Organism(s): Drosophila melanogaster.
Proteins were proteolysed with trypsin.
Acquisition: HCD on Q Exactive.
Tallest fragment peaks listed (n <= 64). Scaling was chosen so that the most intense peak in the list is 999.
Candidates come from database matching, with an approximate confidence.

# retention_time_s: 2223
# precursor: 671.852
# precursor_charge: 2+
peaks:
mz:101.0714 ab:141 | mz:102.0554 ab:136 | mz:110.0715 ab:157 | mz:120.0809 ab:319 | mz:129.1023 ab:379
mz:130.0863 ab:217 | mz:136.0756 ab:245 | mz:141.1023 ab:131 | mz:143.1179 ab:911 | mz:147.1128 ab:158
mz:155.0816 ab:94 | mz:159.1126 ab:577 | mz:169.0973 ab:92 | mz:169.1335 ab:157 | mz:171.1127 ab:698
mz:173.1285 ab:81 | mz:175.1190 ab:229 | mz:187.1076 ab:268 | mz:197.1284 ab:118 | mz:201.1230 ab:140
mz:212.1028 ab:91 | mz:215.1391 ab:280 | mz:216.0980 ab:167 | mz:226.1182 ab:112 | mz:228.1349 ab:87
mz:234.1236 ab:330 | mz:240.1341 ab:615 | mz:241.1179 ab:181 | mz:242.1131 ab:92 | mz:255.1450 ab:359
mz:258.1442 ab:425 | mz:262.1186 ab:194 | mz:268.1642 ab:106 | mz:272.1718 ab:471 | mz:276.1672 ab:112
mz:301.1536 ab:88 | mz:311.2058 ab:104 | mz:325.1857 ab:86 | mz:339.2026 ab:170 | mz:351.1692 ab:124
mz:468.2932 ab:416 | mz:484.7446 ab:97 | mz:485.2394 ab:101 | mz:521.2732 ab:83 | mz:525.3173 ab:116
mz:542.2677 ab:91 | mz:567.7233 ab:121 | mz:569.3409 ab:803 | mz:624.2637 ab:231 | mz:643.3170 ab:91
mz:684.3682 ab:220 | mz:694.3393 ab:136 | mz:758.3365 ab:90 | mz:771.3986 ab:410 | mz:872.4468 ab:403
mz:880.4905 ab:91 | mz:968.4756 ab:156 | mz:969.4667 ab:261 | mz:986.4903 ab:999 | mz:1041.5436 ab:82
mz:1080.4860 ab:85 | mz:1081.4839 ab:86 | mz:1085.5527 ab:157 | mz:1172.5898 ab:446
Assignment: AVSVNTSDTPVPR (99%)
Modified residues: none | Chemical formula: C56H95N17O21 | Monoisotopic mass: 1341.6888 Da | Matched intensity: 64% | Cleavages seen: 10 of 12 | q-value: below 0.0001 | Protein match: GH08712p (Snr1, Q24090) | Protein positions: 94-106 | Protein's organism: Drosophila melanogaster | Measured neutral mass: 1341.689 Da | Residues whose order the peaks leave open: A1-V2, P10-V11
Identified fragments:
143.1179 → a2
159.1126 → internal VS-CO
169.0973 → internal VS-H2O
169.1335 → internal PV-CO
171.1127 → b2
175.1190 → y1
187.1076 → internal VS
197.1284 → internal PV
216.0980 → internal NT
240.1341 → b3-H2O
255.1450 → y2-NH3
258.1442 → b3
272.1718 → y2
339.2026 → b4-H2O
468.2932 → y4
484.7446 → y9-H2O++
485.2394 → y9-NH3++
569.3409 → y5
684.3682 → y6
771.3986 → y7
872.4468 → y8
968.4756 → y9-H2O
969.4667 → y9-NH3
986.4903 → y9
1085.5527 → y10
1172.5898 → y11